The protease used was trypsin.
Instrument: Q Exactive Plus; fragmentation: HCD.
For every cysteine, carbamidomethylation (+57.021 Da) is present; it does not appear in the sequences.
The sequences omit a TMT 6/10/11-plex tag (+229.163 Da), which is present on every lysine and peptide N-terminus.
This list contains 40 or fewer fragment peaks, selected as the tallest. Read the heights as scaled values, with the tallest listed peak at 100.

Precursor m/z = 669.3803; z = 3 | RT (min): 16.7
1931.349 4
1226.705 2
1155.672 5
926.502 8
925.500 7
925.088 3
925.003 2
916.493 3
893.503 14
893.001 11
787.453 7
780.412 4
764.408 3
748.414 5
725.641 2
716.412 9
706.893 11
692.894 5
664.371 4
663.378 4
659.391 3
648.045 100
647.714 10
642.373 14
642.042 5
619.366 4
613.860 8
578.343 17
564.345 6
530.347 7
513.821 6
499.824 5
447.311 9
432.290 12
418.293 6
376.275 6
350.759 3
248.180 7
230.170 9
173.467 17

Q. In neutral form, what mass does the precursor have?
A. M = (m/z − 1.00728) × 3 = 2005.119 Da.

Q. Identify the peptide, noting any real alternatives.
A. {"KLYYEAGEM[Oxidation]AK": "99%"}

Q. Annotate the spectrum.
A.
mz,ion
376.275,y1
447.311,y2
780.412,y5
350.759,b2++
432.290,b3++
513.821,b4++
1155.672,b5
578.343,b5++
1226.705,b6
613.860,b6++
642.373,b7++
706.893,b8++
530.347,y3-CH4SO
659.391,y4-CH4SO
716.412,y5-CH4SO
787.453,y6-CH4SO
916.493,y7-CH4SO
648.045,precursor-CH4SO+++
663.378,precursor-H2O+++
230.170,cleaved tag

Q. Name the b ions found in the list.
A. b2, b3, b4, b5, b6, b7 and b8.